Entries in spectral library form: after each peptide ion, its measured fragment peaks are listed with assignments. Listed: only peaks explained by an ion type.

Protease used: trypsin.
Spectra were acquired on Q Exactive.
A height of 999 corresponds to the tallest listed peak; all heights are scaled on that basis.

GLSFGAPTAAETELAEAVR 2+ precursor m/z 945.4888
143.119, 32 [a2];
171.113, 56 [b2];
175.120, 129 [y1];
199.108, 16 [PT internal];
240.136, 17 [b3-H2O];
258.146, 35 [b3];
292.130, 18 [SFG internal];
345.225, 17 [y3];
515.263, 60 [b6-H2O];
545.305, 15 [y5];
658.392, 16 [y6];
679.356, 58 [y13²⁺];
888.481, 108 [y8];
1017.524, 113 [y9];
1088.565, 186 [y10];
1159.597, 151 [y11];
1260.645, 43 [y12];
1339.685, 17 [y13-H2O];
1357.701, 999 [y13];
1428.722, 16 [y14];
1485.755, 114 [y15]
Estimated probability: 99%

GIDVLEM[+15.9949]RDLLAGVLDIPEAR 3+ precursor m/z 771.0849
143.117, 596 [a2];
171.112, 212 [b2];
175.118, 170 [y1];
201.123, 72 [ID-CO internal];
215.139, 81 [LE-CO internal];
229.118, 137 [ID internal];
243.133, 125 [LE internal];
246.155, 309 [y2];
286.138, 419 [b3];
385.207, 78 [b4];
472.249, 612 [y4];
585.333, 999 [y5];
700.361, 576 [y6];
813.444, 581 [y7];
969.533, 475 [y9];
1040.570, 328 [y10];
1158.584, 240 [b10]
Estimated probability: 99%

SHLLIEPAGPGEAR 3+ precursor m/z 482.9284
141.102, 165 [PA-CO internal];
155.081, 44 [GP internal];
169.097, 102 [PA internal];
175.119, 766 [y1];
225.098, 361 [b2];
226.118, 98 [PAG internal];
246.155, 389 [y2];
265.139, 301 [y5²⁺];
338.181, 737 [b3];
432.218, 460 [y4];
451.264, 940 [b4];
529.272, 593 [y5];
564.349, 337 [b5];
586.293, 999 [y6];
657.330, 384 [y7];
665.395, 43 [a6];
693.391, 573 [b6];
754.379, 311 [y8]
Estimated probability: 99%

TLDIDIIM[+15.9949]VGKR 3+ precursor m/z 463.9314
157.097, 18 [VG internal];
175.119, 217 [y1];
187.144, 999 [a2];
201.123, 663 [LD-CO internal];
215.139, 113 [b2];
229.118, 205 [LD internal];
344.144, 260 [DID internal];
360.234, 76 [y3];
457.227, 18 [LDID internal];
459.304, 76 [y4];
474.269, 18 [y8²⁺];
542.339, 120 [y5-CH4SO];
588.324, 38 [y10²⁺];
606.337, 138 [y5];
655.423, 195 [y6-CH4SO];
719.423, 211 [y6];
768.508, 18 [y7-CH4SO];
832.503, 20 [y7];
883.532, 221 [y8-CH4SO];
947.532, 223 [y8]
Estimated probability: 99%

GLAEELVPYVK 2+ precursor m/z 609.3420
143.118, 498 [a2];
147.113, 73 [y1];
171.113, 295 [b2];
173.092, 117 [AE-CO internal];
197.128, 14 [VP internal];
201.087, 183 [AE internal];
233.128, 42 [PY-CO internal];
242.149, 106 [b3];
246.181, 138 [y2];
259.092, 25 [EE internal];
261.123, 167 [PY internal];
330.129, 79 [AEE internal];
360.191, 154 [VPY internal];
409.243, 14 [y3];
443.214, 26 [LAEE internal];
506.296, 999 [y4];
605.365, 152 [y5];
718.450, 116 [y6];
847.491, 181 [y7];
976.536, 82 [y8];
1047.570, 78 [y9]
Estimated probability: 99%

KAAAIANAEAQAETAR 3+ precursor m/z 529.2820
158.092, 55 [y1-NH3];
175.119, 908 [y1];
186.087, 94 [AN internal];
342.214, 104 [b4];
347.202, 206 [y3];
455.298, 477 [b5];
476.246, 440 [y4];
526.336, 276 [b6];
547.282, 999 [y5];
640.376, 288 [b7];
658.316, 195 [y6-NH3];
675.339, 529 [y6];
711.415, 308 [b8];
746.379, 923 [y7];
840.456, 219 [b9];
875.422, 182 [y8]
Estimated probability: 99%